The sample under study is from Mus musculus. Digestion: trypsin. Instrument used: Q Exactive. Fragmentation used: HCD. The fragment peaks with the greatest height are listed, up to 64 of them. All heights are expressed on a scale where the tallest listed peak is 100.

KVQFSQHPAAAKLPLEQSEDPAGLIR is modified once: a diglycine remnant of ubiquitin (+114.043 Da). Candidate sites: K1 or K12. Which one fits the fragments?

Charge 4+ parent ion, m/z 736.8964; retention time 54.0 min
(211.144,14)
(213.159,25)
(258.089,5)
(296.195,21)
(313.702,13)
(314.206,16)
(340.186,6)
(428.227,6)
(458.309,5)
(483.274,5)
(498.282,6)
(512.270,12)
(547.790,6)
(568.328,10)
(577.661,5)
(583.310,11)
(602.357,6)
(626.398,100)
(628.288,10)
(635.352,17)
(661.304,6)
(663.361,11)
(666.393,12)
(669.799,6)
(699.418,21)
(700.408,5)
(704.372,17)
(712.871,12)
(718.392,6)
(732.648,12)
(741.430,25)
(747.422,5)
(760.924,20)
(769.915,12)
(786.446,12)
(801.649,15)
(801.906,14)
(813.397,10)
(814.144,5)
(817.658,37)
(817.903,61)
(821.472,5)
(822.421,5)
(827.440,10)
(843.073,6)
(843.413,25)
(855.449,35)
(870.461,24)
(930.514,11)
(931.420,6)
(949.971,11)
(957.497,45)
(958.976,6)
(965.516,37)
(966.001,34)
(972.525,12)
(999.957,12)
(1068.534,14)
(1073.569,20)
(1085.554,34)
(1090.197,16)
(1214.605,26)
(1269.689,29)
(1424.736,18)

Take b9++ at 512.270, b11++ at 583.310 and b7+ at 855.449: this evidence fits K12 and not K1. The residue carrying it is K12: KVQFSQHPAAAK(gg)LPLEQSEDPAGLIR.

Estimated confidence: 99%
Peak identities: y6+ (626.398); y9+ (957.497); b7+ (855.449); y10+ (1085.554); y11+ (1214.605); y7+ (741.430); y8+ (870.461); b13++ (760.924); y13+ (1424.736); b12++ (704.372); b2-NH3+ (211.144); y10-NH3+ (1068.534); y6++ (313.702); int. PAAAK(gg)L (666.393); b9++ (512.270); y13++ (712.871); parent-NH3++++ (732.648); b16++ (930.514); b17+++ (663.361); b11++ (583.310); int. PLE (340.186); b6+ (718.392); b10++ (547.790); b7++ (428.227); b15+++ (577.661); y4+ (458.309)